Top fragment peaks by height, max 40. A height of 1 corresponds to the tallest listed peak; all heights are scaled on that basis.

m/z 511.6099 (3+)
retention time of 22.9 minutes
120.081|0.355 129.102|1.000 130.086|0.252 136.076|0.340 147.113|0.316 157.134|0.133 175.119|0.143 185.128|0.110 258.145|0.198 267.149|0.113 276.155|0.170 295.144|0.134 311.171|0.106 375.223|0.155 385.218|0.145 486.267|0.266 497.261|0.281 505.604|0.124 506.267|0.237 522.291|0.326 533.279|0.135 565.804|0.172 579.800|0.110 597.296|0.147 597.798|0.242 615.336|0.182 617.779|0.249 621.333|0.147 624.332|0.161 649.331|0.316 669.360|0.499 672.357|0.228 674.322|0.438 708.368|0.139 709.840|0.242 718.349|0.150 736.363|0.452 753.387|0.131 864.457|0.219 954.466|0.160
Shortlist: {"LRDTYSKFFVEK": "very high"}
PTMs: none; Elemental formula: C72H109N17O20; Precursor error: +2.9 ppm; Cleavages seen: 9 of 11; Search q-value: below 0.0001; Organism: Akkermansia muciniphila; Observed mass: 1531.808 Da
Peak annotations: 129.102 y1-H2O, 669.360 y5, 736.363 b6, 120.081 Imm-F, 136.076 Imm-Y, 522.291 y4, 649.331 b5, 147.113 y1, 497.261 b8-H2O^2, 486.267 b4, 130.086 y1-NH3, 506.267 b8^2, 864.457 b7, 258.145 y2-H2O, 276.155 y2, 375.223 y3, 718.349 b6-H2O, 621.333 a5, 385.218 b3, 708.368 a6, 295.144 int. FF, 505.604 precursor-H2O^3, 267.149 int. FF-CO, 579.800 b9^2

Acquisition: Sample organism: Akkermansia muciniphila ATCC BAA-835. Recorded for this sample: strain: MucT (ATCC BAA-835); material: cells; medium: basal medium; treatment: vehicle control; time: 12 h. Enzyme: trypsin. The peptide ions were fragmented by HCD; the mass spectrometer was Orbitrap Exploris 480.